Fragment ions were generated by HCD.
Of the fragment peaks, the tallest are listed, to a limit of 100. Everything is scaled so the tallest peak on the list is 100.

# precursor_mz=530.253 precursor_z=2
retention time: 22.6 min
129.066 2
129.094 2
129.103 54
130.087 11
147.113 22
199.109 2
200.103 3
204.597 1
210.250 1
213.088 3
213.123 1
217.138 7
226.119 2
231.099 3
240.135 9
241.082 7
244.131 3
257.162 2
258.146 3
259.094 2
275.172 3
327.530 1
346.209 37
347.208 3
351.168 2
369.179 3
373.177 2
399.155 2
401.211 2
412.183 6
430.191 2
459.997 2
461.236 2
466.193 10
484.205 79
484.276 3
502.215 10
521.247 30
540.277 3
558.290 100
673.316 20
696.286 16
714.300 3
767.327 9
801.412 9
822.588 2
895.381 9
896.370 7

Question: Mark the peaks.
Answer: 129.103 y1-H2O, 130.087 y1-NH3, 147.113 y1, 200.103 internal AQ, 213.088 internal DP, 231.099 a2, 241.082 b2-H2O, 244.131 internal KD, 257.162 y2-H2O, 258.146 y2-NH3, 259.094 b2, 275.172 y2, 346.209 y3, 369.179 b3-H2O, 399.155 internal DPDA, 401.211 y7 2+, 412.183 internal PDAQ, 461.236 y4, 484.205 b4-H2O, 502.215 b4, 521.247 p-H2O 2+, 540.277 y5-H2O, 558.290 y5, 673.316 y6, 696.286 b6-H2O, 714.300 b6, 767.327 b7-H2O, 801.412 y7, 895.381 b8-H2O, 896.370 b8-NH3

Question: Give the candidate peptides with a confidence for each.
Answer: EEKDPDAQK
Estimated probability: 99%